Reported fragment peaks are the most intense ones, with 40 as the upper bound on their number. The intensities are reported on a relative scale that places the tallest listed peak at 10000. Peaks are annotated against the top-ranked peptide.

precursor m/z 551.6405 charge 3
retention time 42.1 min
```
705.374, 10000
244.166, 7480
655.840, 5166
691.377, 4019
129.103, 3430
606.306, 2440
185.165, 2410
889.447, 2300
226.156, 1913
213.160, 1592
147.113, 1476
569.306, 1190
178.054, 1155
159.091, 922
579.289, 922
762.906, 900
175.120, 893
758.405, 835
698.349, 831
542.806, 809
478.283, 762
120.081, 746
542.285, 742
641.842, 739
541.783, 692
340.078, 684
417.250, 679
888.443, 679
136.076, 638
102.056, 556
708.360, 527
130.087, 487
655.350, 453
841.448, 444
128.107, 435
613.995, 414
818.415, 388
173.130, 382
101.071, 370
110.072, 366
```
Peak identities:
m/z 102.056: E immonium
m/z 129.103: y(1)-H2O
m/z 130.087: y(1)-NH3
m/z 147.113: y(1)
m/z 226.156: y(2)-H2O
m/z 244.166: y(2)
m/z 478.283: y(8)++
m/z 541.783: b(9)++
m/z 542.285: b(9)++ isotope
m/z 542.806: y(9)++
m/z 569.306: b(5)
m/z 606.306: b(10)++
m/z 655.840: b(11)++
m/z 698.349: b(6)
m/z 705.374: b(12)++
Peptide call: SRLPDELRDEVVPK (98%)
Mods: none | Precursor mass error: +6.2 ppm | Backbone bonds with an ion: 7 of 13 | Neutral mass: 1651.900 Da | Order not shown by the fragments: S1-D5, L7-D9

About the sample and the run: Derived from Cohnella sp. Sample conditions: strain: 56 VKM B-36720; genome: JAZDQE000000000; material: culture supernatant (secretome); extract: in-gel tryptic digest. Proteins were cut into peptides with trypsin. Note that the data were acquired on Q Exactive HF with HCD fragmentation.